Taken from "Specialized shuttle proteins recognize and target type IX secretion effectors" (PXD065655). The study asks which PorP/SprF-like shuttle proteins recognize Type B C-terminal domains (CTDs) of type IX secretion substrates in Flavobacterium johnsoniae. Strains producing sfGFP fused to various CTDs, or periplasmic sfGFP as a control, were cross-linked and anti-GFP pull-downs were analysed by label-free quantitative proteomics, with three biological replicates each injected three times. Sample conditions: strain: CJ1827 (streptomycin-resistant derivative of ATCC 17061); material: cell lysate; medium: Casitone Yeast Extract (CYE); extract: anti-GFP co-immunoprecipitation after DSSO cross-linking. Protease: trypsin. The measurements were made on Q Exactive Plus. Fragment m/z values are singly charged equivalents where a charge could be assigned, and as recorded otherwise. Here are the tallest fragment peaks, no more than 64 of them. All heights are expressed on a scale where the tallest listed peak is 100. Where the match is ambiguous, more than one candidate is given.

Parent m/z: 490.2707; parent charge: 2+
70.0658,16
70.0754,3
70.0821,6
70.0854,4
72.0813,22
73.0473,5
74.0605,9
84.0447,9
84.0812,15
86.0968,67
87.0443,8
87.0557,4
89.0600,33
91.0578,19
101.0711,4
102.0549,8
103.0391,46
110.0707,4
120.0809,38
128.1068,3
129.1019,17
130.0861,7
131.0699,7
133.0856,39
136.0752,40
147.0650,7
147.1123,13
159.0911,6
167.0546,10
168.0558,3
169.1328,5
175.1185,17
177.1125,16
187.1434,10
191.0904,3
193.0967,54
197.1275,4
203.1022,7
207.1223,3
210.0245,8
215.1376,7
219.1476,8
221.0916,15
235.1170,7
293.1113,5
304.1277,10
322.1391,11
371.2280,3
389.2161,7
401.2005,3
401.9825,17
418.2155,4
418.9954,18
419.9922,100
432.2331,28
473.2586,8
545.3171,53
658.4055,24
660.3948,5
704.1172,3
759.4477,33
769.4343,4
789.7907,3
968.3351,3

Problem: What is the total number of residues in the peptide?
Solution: Number of residues: 8.

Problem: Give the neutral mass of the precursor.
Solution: (m/z − 1.00728) × 2 = 978.527 Da.

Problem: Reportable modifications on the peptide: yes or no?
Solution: No, none.

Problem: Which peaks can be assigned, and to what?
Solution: 74.0605 immonium T | 86.0968 immonium L/I | 136.0752 immonium Y | 159.0911 immonium W | 175.1185 y1 | 193.0967 a2 | 221.0916 b2 | 304.1277 b3-H2O | 322.1391 b3 | 371.2280 y6-H2O^2 | 432.2331 y3 | 545.3171 y4 | 658.4055 y5 | 759.4477 y6

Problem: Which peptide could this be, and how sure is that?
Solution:
1. GYTLIWAR - 99%

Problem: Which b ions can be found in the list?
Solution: b2 and b3.

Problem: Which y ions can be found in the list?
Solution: y1, y3, y4, y5 and y6.